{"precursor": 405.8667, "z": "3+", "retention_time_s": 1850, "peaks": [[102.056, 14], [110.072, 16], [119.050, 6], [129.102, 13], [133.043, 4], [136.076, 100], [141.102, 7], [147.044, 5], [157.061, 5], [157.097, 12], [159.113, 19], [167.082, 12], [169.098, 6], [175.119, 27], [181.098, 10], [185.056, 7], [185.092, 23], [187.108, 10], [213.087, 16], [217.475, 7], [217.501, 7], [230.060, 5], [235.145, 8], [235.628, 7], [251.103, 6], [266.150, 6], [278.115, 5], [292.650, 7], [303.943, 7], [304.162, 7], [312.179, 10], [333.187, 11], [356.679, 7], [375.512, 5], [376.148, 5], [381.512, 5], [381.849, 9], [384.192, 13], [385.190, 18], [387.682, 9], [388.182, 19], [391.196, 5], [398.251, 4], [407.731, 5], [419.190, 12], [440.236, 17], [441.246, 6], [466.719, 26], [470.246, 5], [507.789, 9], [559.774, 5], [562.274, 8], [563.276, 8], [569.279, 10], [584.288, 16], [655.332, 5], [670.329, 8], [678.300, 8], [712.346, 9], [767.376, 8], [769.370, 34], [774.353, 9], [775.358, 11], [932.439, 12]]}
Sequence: SPVNGSLC(cam)EPR (prob. 85%)
Modifications: carbamidomethylation on C8
Calculated monoisotopic mass: 1214.5714 Da
Precursor error: +5.7 ppm
Cleavages seen: 4 of 10
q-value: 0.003
Measured neutral mass: 1214.578 Da
Stretches of unproven order: S1-P2, N4-L7, C8-P10
Labelled peaks: 102.056 (Imm-E), 133.043 (Imm-C(cam)), 157.097 (a2), 167.082 (b2-H2O), 175.119 (y1), 185.092 (b2), 266.150 (b3-H2O), 384.192 (y3-NH3), 466.719 (y8++), 655.332 (b7), 932.439 (y8)

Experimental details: The sample was sourced from Mus musculus. Sample conditions: genotype: wild type; health: healthy. The peptides come from proteins digested with trypsin. Fragment spectra were generated by HCD and measured on Q Exactive HF-X.